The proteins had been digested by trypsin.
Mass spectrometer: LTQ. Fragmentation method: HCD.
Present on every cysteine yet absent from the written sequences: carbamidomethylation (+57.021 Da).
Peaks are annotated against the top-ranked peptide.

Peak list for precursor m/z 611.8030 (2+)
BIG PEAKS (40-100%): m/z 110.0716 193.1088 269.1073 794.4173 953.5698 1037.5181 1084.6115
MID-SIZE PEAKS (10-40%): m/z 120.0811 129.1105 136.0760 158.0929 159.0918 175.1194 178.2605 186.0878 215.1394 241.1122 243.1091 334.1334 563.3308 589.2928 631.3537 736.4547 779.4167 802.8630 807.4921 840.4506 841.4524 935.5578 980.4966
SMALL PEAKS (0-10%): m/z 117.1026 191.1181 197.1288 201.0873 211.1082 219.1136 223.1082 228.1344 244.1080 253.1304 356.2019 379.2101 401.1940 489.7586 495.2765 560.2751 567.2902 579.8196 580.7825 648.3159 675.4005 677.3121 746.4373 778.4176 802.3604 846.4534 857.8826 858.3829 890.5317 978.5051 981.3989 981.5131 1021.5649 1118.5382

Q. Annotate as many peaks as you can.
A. 175.1194 -> y1; 631.3537 -> y6; 794.4173 -> y7; 980.4966 -> y8; 1037.5181 -> y9; 186.0878 -> b2; 243.1091 -> b3; 158.0929 -> a2; 136.0760 -> immonium Y; 159.0918 -> immonium W

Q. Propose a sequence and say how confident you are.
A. NAGWYGNTALR
Posterior probability: 0.99